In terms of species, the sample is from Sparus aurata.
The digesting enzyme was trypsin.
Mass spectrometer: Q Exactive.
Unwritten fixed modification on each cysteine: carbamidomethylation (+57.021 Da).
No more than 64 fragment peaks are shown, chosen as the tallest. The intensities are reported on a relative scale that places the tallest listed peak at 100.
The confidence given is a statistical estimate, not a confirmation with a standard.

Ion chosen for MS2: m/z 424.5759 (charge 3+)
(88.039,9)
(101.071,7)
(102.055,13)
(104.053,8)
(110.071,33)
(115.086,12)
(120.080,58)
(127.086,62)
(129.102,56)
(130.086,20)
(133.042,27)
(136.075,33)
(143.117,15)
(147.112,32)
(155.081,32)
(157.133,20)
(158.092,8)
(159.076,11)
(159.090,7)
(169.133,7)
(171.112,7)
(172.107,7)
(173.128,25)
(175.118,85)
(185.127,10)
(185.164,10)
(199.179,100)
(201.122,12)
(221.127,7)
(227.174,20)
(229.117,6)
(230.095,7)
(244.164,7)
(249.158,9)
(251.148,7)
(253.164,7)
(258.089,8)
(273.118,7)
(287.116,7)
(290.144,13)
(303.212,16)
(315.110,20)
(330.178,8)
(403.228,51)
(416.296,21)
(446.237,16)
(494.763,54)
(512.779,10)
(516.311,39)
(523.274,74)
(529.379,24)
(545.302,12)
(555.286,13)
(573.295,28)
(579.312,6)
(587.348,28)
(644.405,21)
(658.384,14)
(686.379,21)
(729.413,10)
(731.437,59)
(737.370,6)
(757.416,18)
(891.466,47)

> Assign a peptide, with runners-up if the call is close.
#1 LLGPCSDILKR - almost certain, 99%

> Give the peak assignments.
88.039 [D immonium] | 133.042 [C(cam) immonium] | 158.092 [y1-NH3] | 175.118 [y1] | 199.179 [a2] | 227.174 [b2] | 303.212 [y2] | 315.110 [internal GPC] | 330.178 [y8(3+)] | 416.296 [y3] | 446.237 [y7(2+)] | 494.763 [y8(2+)] | 523.274 [y9(2+)] | 529.379 [y4] | 644.405 [y5] | 731.437 [y6] | 891.466 [y7]